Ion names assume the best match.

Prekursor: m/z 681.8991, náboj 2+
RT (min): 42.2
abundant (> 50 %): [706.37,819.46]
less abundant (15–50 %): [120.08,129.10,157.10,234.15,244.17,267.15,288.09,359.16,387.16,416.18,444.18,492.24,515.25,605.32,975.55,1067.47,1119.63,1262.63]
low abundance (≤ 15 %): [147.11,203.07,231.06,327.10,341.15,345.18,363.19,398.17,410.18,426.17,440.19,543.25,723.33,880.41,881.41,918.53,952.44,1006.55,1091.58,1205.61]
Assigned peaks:
y1 +K	147.11
y2 +P	244.17
b4	359.16
b11	1006.55
b12 +I	1119.63
y1-H2O	129.10
b4-H2O	341.15
Sequence: TADAAGVHGIIIPK
P(correct): 90%
Modifications: none
Chemical formula: C61H103N17O18
Intensity explained: 17%
Bond coverage: 4 of 13
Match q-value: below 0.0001
Precursor neutral mass: 1361.784 Da

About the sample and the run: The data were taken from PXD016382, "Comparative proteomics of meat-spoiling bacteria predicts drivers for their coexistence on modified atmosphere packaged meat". The sample: material: bacterial cells; medium: meat simulation medium; time: exponential growth phase. The proteins had been digested by trypsin. Measured on Q Exactive HF-X (HCD).